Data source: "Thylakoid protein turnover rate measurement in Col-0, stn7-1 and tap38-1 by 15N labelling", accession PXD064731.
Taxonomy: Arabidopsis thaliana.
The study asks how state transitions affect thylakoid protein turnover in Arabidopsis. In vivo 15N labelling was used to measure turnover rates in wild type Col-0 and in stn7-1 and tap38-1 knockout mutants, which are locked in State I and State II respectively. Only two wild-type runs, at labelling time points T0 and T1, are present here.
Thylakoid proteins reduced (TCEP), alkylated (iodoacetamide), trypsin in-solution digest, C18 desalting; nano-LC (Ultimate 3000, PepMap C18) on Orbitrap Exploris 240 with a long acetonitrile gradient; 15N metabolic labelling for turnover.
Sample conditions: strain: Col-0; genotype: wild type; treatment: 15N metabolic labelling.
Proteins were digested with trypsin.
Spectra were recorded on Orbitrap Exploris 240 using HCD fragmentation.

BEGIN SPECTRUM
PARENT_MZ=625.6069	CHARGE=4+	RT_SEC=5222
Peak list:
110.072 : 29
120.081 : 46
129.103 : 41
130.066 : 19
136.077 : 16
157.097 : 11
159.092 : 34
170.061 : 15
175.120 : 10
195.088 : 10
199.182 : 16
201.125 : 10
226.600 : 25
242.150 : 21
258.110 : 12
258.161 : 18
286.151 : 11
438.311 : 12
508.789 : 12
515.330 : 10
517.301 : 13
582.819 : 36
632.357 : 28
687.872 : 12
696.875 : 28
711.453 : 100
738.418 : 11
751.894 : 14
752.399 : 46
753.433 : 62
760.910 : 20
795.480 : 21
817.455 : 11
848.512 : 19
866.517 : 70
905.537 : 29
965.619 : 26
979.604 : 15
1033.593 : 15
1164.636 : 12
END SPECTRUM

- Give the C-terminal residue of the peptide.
  Arginine (R)

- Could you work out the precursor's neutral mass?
  The m/z less the proton mass (1.00728), all multiplied by 4, is 2498.398 Da.

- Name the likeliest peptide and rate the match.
  * KPIVWEILQEVMQGHPVLLNR [99%]

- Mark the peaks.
  y(1) +R = 175.120; y(4) +LLN = 515.330; y(6) +PV = 711.453; y(7) +H = 848.512; y(8) +G = 905.537; y(9) +Q = 1033.593; y(9)^2 = 517.301; y(10) +M = 1164.636; y(10)^2 = 582.819; y(11)^2 +V = 632.357; y(12)^2 +E = 696.875; y(13)^2 +Q = 760.910; y(14)^2 +L = 817.455; b(4) = 438.311; b(6) +WE = 753.433; b(7) +I = 866.517; b(8) +L = 979.604; y(9)-NH3^2 = 508.789; y(12)-H2O^2 = 687.872; y(13)-H2O^2 = 751.894; y(13)-NH3^2 = 752.399; int. GH = 195.088; int. LQ = 242.150; int. QE = 258.110; int. PIVWEI = 738.418; imm(H) = 110.072; imm(W) = 159.092

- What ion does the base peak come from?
  That peak, m/z 711.453, is y(6): the last 6 residues (PVLLNR), charge 1+.

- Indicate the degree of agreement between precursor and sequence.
  The m/z calculates to 625.6031, so the error is +6.1 ppm.

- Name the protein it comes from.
  DNA-directed RNA polymerase subunit beta' (rpoC1, P56763), residues 434 to 454.